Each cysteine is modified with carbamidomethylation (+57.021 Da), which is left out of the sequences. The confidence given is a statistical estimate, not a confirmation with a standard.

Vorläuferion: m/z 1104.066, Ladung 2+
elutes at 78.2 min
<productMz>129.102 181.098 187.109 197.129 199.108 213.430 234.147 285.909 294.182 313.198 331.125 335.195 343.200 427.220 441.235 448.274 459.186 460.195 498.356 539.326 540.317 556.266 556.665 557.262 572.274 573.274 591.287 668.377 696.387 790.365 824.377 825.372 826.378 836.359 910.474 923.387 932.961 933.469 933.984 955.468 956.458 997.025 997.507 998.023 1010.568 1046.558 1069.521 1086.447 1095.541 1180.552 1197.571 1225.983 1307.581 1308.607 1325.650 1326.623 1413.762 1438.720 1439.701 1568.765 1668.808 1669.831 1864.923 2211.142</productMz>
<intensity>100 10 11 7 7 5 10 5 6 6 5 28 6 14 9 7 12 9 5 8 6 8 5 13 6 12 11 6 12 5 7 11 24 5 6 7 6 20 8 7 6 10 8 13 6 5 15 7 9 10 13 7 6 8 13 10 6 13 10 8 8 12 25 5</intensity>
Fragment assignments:
mz,ion
129.102,y1-H2O+
335.195,y3+
1864.923,y17+
826.378,y15-NH3++
1069.521,y10+
427.220,PVTE internal
1438.720,y13+
1197.571,y11+
1325.650,y12+
696.387,y6+
187.109,a2+
234.147,y2+
997.025,y18++
1180.552,y11-NH3+
1095.541,precursor-NH3++
1308.607,y12-NH3+
539.326,b5+
1668.808,y15+
955.468,y9+
448.274,y4+
1010.568,b9+
932.961,y17++
343.200,b3+
1046.558,y19++
Call: DVKPVTEIQQNGSDFTITSK (firm, 99%)
Modified residues: none
Molecular formula: C95H155N25O35
Monoisotopic mass: 2206.1117 Da
Intensity explained: 54%
Order not fixed by the main ion series: P4-V5, T6-E7, G12-D14, F15-T16, S19-K20

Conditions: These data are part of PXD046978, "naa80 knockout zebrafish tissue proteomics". The analysed material came from Danio rerio. Sample conditions: material: gut; genotype: wild type. Protease for the digest: trypsin. Instrument: Orbitrap Exploris 480 (fragmentation by HCD).